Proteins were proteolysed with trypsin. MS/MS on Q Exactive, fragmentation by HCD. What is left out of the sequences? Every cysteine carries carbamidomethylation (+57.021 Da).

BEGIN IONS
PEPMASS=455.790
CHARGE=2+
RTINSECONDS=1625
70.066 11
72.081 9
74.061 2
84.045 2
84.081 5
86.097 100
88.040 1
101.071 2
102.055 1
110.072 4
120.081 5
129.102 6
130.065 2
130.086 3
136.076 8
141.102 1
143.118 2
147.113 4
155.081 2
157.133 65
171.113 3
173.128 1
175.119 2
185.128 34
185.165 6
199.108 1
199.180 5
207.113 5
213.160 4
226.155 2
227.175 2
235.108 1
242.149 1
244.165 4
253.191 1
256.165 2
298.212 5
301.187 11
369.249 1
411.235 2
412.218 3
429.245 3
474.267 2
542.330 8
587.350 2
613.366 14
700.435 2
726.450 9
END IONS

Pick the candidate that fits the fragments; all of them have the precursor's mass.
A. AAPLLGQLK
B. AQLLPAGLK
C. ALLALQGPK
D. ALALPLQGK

Best fit: C
Count the b and y ions that match: 1 for A, 1 for B, 10 for C and 6 for D.

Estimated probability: 99%
Marked peaks: [(86.097, "imm. L/I"), (157.133, "a(2)"), (185.128, "b(2)"), (613.366, "y(6)"), (70.066, "imm. P"), (301.187, "y(3)"), (726.450, "y(7)"), (542.330, "y(5)"), (129.102, "y(1)-18"), (84.081, "imm. K-17"), (298.212, "b(3)"), (199.180, "internal-LL-28"), (244.165, "y(2)"), (147.113, "y(1)"), (412.218, "y(4)-17"), (429.245, "y(4)"), (130.086, "y(1)-17"), (101.071, "imm. Q"), (227.175, "internal-LL"), (411.235, "y(4)-18"), (84.045, "imm. Q-17"), (155.081, "internal-GP"), (226.155, "y(2)-18"), (242.149, "internal-LQ"), (369.249, "b(4)")]